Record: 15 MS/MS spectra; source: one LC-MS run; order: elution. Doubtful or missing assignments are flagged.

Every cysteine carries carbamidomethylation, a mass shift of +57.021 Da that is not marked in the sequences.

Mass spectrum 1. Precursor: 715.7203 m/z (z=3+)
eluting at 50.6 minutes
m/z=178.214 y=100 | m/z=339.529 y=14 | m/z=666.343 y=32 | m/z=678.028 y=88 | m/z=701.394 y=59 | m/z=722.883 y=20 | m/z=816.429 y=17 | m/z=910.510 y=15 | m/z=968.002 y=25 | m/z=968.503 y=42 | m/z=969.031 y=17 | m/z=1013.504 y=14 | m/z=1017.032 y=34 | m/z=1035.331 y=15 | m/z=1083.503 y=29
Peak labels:
- y5, 701.39
- y6 +D, 816.43
- y15(2+), 968.00
- y16(3+) +P, 678.03
- b8, 910.51
- b12(2+), 722.88
- y15(2+)+i, 968.50
Proposed sequence: IPFIRPADQYKDPQSK[+114.0429]K, fairly high

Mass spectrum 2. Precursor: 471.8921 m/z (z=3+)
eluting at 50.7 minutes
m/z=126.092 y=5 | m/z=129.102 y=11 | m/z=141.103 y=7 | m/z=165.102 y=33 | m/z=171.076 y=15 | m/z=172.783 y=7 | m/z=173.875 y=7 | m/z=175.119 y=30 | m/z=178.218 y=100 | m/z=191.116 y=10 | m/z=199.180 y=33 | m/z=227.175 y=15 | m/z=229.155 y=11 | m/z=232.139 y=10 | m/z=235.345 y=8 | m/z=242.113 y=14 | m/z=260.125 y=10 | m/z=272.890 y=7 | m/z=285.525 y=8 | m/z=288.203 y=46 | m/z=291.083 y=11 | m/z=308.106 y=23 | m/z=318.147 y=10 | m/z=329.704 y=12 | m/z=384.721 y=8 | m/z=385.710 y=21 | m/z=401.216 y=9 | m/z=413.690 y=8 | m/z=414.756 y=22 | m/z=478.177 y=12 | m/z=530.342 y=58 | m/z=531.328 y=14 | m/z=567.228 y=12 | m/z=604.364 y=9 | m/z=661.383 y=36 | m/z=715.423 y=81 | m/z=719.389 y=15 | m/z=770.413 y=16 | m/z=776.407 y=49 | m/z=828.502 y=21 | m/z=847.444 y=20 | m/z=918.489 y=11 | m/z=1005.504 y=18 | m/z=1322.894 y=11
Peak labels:
- y1 +R, 175.12
- y2 +I, 288.20
- y3 +K[+114.0429], 530.34
- y4 +M, 661.38
- y5 +D, 776.41
- y6 +A, 847.44
- y7 +A, 918.49
- y8 +S, 1005.50
- b2 +FC, 308.11
- b5 +TSA, 567.23
- b4-18, 478.18
- internal TSA-18, 242.11
- internal TSA, 260.13
Proposed sequence: FCTSAADMK[+114.0429]IR, high

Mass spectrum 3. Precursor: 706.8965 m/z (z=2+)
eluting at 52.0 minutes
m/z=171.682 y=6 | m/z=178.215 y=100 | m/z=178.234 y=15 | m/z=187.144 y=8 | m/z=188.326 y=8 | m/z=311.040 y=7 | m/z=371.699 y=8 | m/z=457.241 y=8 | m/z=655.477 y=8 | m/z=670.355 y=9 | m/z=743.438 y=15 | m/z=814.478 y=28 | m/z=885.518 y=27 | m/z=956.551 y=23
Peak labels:
- y8, 743.44
- y9 +A, 814.48
- y10 +A, 885.52
- y11 +A, 956.55
- b3 +VDK[+114.0429], 457.24
- b6 +AAA, 670.36
Proposed sequence: VDK[+114.0429]AAAAAAALQAK, fairly high

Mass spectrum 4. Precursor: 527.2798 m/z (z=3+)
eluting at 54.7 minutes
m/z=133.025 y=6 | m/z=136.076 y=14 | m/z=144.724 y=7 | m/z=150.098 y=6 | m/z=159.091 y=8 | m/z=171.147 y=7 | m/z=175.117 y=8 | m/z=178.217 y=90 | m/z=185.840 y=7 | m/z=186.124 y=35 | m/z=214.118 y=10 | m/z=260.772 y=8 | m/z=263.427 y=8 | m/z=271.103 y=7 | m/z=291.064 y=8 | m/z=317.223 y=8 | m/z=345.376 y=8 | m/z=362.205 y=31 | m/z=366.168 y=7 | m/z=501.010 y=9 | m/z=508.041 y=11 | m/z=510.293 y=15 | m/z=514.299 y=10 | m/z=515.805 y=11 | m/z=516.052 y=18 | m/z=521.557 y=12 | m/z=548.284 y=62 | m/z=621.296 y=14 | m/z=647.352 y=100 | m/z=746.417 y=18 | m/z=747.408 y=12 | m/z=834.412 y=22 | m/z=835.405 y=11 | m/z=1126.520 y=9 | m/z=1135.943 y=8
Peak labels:
- y4, 362.21
- y5 +W, 548.28
- y6 +V, 647.35
- y7 +V, 746.42
- b2 +NV, 214.12
- b6, 834.41
- a2, 186.12
- internal K[+114.0429]TNY, 621.30
- imm Y, 136.08
- imm W, 159.09
Proposed sequence: NVK[+114.0429]TNYVVWGTGK, fairly high

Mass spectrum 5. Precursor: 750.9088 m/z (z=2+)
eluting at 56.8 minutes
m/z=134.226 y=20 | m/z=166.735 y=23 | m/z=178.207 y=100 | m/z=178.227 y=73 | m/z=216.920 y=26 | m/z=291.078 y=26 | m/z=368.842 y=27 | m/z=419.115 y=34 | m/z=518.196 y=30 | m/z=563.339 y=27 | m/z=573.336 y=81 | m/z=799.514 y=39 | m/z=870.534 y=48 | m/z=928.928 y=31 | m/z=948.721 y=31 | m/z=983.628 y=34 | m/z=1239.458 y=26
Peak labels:
- y4, 573.34
- y6 +II, 799.51
- y7 +A, 870.53
- y8 +I, 983.63
- b4, 518.20
Proposed sequence: VCEEIAIIPSK[+114.0429]K, medium; alternatively VCEEIAIIPSKK[+114.0429], very low

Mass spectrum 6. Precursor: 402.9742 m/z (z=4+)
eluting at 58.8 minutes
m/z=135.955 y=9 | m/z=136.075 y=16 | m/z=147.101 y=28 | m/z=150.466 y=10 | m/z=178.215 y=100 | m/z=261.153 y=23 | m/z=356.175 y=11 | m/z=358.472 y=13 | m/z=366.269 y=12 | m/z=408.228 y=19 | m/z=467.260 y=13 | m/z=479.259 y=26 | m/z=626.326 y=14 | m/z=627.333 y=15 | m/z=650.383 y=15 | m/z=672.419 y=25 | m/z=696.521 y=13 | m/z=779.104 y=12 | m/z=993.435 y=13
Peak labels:
- y2 +NK, 261.15
- y3 +F, 408.23
- y4 +A, 479.26
- y5 +F, 626.33
- b3-18, 467.26
Proposed sequence: EK[+114.0429]LKQELFAFNK, low; alternatively EKLK[+114.0429]QELFAFNK, very low

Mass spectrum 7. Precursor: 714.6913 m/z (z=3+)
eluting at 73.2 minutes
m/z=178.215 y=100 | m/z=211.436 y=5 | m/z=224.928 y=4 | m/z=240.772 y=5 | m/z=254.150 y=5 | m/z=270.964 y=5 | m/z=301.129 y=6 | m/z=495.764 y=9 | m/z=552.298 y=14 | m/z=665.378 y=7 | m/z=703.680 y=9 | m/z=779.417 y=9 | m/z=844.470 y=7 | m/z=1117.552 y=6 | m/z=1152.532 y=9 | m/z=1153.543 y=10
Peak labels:
- y4, 552.30
- y5 +L, 665.38
- y6 +N, 779.42
- y8(2+) +PN, 495.76
- b9, 1152.53
- b9+i, 1153.54
Proposed sequence: [-17.0265]-QLAQYHAK[+114.0429]DPNNLFMVR, fairly high

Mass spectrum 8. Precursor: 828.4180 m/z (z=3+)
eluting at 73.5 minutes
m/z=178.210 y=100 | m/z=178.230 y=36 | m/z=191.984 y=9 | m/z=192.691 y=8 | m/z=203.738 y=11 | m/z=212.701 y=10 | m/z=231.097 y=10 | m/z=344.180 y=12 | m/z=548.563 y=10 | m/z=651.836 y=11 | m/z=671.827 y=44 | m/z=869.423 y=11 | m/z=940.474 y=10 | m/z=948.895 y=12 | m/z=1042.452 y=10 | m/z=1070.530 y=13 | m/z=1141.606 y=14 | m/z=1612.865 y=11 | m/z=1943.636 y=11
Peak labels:
- y14(2+), 869.42
- y18(2+), 1070.53
- b2 +TE, 231.10
- b3 +L, 344.18
Proposed sequence: TELFIAAEGIHTGQFVYCGK[+114.0429]K, low; alternatively TELFIAAEGIHTGQFVYCGKK[+114.0429], very low

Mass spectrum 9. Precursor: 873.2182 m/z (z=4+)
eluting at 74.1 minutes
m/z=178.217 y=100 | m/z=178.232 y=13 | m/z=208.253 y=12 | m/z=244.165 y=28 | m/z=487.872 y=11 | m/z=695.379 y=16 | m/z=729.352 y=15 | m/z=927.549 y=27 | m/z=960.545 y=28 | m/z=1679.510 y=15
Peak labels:
- y2 +PK, 244.17
- y8, 927.55
- y16(2+), 960.55
- internal PQK[+114.0429]VQ, 695.38
Proposed sequence: VMQQQQQTTQQQLPQK[+114.0429]VQAQVIQETIVPK, low

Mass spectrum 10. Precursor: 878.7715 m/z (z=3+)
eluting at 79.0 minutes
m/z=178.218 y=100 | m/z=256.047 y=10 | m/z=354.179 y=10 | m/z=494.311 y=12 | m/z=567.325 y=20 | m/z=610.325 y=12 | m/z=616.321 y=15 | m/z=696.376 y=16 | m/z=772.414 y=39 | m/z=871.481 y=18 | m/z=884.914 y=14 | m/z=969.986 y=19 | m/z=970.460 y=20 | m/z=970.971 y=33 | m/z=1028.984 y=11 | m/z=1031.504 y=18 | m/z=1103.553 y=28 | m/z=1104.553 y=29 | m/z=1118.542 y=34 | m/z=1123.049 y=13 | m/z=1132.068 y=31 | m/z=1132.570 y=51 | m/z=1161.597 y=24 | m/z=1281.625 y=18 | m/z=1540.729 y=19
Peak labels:
- y5, 616.32
- y7 +GV, 772.41
- y8 +V, 871.48
- y9 +C, 1031.50
- y10 +S, 1118.54
- y11 +Y, 1281.63
- y14 +GTT, 1540.73
- y16(2+) +DL, 884.91
- y18(2+) +GI, 969.99
- y21(2+) +PAV, 1103.55
- y22(2+) +G, 1132.07
- b6, 696.38
- y22-18(2+), 1123.05
- b2-18, 354.18
- y22(2+)+i, 1132.57
Proposed sequence: [+42.0106]-SK[+114.0429]GPAVGIDLGTTYSCVGVFQHGK, fairly high

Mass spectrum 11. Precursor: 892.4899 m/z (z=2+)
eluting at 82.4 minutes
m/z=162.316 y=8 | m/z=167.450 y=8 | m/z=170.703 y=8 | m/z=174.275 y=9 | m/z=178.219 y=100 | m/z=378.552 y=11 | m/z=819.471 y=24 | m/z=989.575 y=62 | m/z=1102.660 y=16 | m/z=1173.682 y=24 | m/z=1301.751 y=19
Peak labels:
- y6, 819.47
- y8 +GI, 989.58
- y9 +L, 1102.66
- y10 +A, 1173.68
- y11 +Q, 1301.75
Proposed sequence: TSFFQALGITTK[+114.0429]ISR, fairly high

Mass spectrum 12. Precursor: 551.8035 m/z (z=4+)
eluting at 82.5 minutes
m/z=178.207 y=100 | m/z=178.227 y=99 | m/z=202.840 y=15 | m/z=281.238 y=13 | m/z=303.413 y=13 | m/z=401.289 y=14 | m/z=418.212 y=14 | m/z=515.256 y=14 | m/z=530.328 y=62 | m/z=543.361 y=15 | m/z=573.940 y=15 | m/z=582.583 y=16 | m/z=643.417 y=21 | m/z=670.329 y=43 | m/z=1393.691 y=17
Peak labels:
- y3 +LLR, 401.29
- y4 +E, 530.33
- y5 +L, 643.42
Proposed sequence: YK[+114.0429]ADLATDQKEALLELLR, very low; alternatively YKADLATDQK[+114.0429]EALLELLR, very low

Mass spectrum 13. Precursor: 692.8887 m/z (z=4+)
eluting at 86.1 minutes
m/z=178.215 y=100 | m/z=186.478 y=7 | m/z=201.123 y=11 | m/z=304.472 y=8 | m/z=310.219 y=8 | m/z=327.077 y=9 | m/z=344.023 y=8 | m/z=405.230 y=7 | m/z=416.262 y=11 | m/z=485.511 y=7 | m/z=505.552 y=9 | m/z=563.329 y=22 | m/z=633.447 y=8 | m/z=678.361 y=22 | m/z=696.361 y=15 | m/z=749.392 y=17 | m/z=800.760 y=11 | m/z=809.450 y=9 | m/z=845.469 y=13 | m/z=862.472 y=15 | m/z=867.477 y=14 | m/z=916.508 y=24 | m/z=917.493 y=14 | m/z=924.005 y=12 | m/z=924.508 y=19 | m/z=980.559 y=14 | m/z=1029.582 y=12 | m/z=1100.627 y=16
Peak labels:
- y4, 416.26
- y5 +F, 563.33
- y6 +D, 678.36
- y7 +A, 749.39
- y8 +L, 862.47
- y16(2+), 924.01
- y17(2+) +L, 980.56
- b6, 696.36
- b7 +L, 809.45
- b7(2+), 405.23
- a2, 201.12
- y16(2+)+i, 924.51
Proposed sequence: DLKPQNLLIDDKGTIK[+114.0429]LADFGLAR, low; alternatively DLKPQNLLIDDK[+114.0429]GTIKLADFGLAR, very low

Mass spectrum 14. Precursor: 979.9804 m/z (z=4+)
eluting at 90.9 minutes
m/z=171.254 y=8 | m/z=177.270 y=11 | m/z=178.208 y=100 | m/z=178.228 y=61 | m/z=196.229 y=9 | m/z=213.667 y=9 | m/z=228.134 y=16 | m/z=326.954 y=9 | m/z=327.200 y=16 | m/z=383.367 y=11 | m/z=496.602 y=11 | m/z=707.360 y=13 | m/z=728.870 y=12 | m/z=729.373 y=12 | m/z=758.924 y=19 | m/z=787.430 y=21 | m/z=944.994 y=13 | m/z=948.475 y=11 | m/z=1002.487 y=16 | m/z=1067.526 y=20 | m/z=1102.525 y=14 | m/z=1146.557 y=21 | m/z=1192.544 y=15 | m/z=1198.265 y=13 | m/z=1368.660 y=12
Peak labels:
- y7, 707.36
- y14(2+), 758.92
- y15(2+) +G, 787.43
- y18(2+) +AED, 944.99
- y19(2+) +D, 1002.49
- y21(2+) +AE, 1102.53
- b2 +LN, 228.13
- b3 +V, 327.20
- b16-18(2+), 948.48
- b21-17(2+), 1192.54
Proposed sequence: LNVWDLSK[+114.0429]IGEEQSAEDAEDGPPELLFIHGGHTAK, low

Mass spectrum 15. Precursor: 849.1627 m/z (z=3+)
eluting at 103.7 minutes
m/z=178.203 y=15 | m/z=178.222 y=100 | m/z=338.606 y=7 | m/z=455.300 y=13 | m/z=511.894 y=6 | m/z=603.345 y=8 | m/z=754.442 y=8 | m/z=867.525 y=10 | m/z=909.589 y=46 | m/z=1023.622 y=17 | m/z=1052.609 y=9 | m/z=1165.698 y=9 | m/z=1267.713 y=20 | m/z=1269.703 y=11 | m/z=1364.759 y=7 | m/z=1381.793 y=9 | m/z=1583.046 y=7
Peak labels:
- y8, 909.59
- y8(2+), 455.30
- y9 +N, 1023.62
- y11 +DE, 1267.71
- b6, 754.44
- b7 +I, 867.53
- b9 +QG, 1052.61
- b10 +L, 1165.70
Proposed sequence: LAK[+114.0429]DVLIQGLIDENPGLQLIIR, fairly high

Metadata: Source species: Homo sapiens. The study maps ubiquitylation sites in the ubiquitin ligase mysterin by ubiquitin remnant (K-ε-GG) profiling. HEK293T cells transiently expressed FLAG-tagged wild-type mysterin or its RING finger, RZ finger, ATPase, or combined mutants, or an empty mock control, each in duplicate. Enzyme used for proteolysis: trypsin. Precursors were fragmented using HCD; instrument: Orbitrap Fusion Lumos.